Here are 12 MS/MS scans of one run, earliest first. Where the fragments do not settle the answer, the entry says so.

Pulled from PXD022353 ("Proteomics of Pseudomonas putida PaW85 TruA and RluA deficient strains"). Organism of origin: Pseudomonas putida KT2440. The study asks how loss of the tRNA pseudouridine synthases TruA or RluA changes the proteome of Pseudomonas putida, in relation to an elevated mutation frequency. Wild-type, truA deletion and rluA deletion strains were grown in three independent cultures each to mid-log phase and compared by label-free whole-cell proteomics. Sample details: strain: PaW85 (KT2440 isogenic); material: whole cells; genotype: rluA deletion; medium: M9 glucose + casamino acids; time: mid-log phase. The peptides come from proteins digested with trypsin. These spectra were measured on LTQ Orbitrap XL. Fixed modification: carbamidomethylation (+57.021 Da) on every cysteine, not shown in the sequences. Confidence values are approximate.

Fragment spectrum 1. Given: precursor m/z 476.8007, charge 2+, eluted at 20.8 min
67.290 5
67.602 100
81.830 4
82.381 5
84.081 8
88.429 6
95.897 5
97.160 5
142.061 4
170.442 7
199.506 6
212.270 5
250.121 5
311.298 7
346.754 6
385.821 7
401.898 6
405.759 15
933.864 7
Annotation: -
Proposed peptide: unidentified

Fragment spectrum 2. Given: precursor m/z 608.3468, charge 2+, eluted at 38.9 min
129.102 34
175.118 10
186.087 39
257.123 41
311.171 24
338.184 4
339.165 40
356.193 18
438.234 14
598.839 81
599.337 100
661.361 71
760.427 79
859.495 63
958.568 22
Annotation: -
Proposed peptide: unassigned

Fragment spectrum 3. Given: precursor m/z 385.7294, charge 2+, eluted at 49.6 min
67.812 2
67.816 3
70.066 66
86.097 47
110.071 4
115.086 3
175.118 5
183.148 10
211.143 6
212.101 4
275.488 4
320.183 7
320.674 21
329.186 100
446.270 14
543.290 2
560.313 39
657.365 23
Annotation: 175.118 y1 +R, 446.270 y4 +GTI, 560.313 y5 +N, 657.365 y6 +P, 329.186 y6^2+, 211.143 b2 +LP, 543.290 y5-17, 320.183 y6-18^2+, 320.674 y6-17^2+, 183.148 a2, 212.101 int. PN, 70.066 P immonium, 86.097 L/I immonium
Proposed peptide: LPNGTIR, probability 0.75

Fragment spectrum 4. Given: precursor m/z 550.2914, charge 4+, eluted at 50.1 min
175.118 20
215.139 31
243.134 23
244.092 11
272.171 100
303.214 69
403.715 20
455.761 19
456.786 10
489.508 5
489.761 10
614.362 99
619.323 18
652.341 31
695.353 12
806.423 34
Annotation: 175.118 y1 +R, 303.214 y2 +K, 652.341 y5 +PHD, 806.423 y7 +PG, 403.715 y7^2+, 489.761 y17^4+, 243.134 b2 +IE, 215.139 a2, 244.092 int. EN
Proposed peptide: IEVHLRDENGTKPGPHDKR, probability 0.90

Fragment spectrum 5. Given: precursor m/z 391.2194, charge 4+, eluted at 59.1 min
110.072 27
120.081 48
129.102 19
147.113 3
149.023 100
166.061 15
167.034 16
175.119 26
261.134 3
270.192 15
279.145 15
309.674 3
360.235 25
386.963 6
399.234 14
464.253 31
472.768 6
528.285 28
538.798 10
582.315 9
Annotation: 175.119 y1 +R, 538.798 y9^2+, 279.145 b5^2+, 386.963 parent-17^4+, 110.072 H immonium
Proposed peptide: KDIEAHLLRSSHR, probability 0.80

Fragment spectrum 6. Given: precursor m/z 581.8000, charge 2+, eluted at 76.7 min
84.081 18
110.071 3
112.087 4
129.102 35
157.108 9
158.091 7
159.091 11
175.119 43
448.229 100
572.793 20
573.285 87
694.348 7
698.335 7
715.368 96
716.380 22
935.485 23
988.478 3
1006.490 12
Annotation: 175.119 y1 +R, 448.229 y3 +WS, 1006.490 y9, 715.368 b7, 988.478 b9 +WS, 157.108 y1-18, 158.091 y1-17, 698.335 b7-17, 572.793 parent-18^2+, 573.285 parent-17^2+, 112.087 R-17 immonium, 159.091 W immonium
Proposed peptide: RLGSSVDWSR, probability 0.70

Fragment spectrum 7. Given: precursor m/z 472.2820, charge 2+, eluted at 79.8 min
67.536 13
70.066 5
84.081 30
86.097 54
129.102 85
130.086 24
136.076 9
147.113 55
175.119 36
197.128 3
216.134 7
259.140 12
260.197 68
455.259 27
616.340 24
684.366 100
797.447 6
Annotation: 147.113 y1 +K, 260.197 y2 +I, 684.366 b6, 797.447 b7 +I, 129.102 y1-18, 130.086 y1-17, 84.081 K-17 immonium, 86.097 L/I immonium
Proposed peptide: KAEQLNIK, probability 0.50; IIARDDIK, probability 0.15

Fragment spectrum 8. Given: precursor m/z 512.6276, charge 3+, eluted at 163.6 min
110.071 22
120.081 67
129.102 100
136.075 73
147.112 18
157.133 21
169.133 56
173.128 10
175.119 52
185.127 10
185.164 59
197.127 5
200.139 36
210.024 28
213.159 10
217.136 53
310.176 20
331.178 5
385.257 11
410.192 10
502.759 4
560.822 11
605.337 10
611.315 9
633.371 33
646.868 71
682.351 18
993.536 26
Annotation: 147.112 y1 +K, 310.176 y2 +Y, 611.315 y5 +AMV, 682.351 y6 +A, 993.536 y9 +PTL, 213.159 b2 +LV, 129.102 y1-18, 605.337 b12-17^2+, 185.164 a2, 331.178 int. AKM, 136.075 Y immonium
Proposed peptide: LVAKMPTLAAMVYK, probability 0.90

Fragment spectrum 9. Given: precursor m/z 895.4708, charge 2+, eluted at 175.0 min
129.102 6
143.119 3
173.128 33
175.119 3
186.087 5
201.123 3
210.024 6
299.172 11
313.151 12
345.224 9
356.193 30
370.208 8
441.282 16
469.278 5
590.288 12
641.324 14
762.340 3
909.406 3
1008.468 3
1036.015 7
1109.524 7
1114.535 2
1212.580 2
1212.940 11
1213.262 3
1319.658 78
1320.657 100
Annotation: 175.119 y1 +R, 590.288 y5, 762.340 y7 +GD, 909.406 y8 +F, 1008.468 y9 +V, 1109.524 y10 +T, 1319.658 y12 +PI, 1320.657 y12 M+1
Proposed peptide: ATKGLPITVFGDGEQTR, probability 0.90

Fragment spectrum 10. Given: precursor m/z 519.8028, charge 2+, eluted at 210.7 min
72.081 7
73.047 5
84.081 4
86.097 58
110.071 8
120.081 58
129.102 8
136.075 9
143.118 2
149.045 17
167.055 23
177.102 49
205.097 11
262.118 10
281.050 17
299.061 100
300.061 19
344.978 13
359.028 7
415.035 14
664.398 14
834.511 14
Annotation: 664.398 y6, 834.511 y8 +GL, 205.097 b2 +GF, 262.118 b3 +G, 129.102 y1-18, 177.102 a2, 84.081 K-17 immonium, 86.097 L/I immonium, 120.081 F immonium
Proposed peptide: GFGLGLFLSK, probability 0.70

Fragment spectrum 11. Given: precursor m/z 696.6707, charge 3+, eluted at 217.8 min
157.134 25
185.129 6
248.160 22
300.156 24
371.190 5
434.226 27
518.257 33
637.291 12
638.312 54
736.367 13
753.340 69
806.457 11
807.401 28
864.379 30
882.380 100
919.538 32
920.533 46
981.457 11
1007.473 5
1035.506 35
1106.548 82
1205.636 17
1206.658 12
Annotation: -
Proposed peptide: unknown

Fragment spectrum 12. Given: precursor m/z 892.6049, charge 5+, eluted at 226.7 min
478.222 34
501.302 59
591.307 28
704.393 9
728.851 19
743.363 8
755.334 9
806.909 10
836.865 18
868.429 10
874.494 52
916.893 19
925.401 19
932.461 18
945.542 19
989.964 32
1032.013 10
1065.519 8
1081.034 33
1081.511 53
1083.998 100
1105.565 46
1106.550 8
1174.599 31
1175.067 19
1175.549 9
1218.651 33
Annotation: -
Proposed peptide: not identified
Some peaks fit a peptide that may have been co-isolated: VLLAGTEGQAECQVLCAGLLLSSER, charge 3, m/z 892.13; its peaks: 478.222 y4, 591.307 y5, 704.393 y6, 874.494 y8, 945.542 y9, 1105.565 y10, 1218.651 y11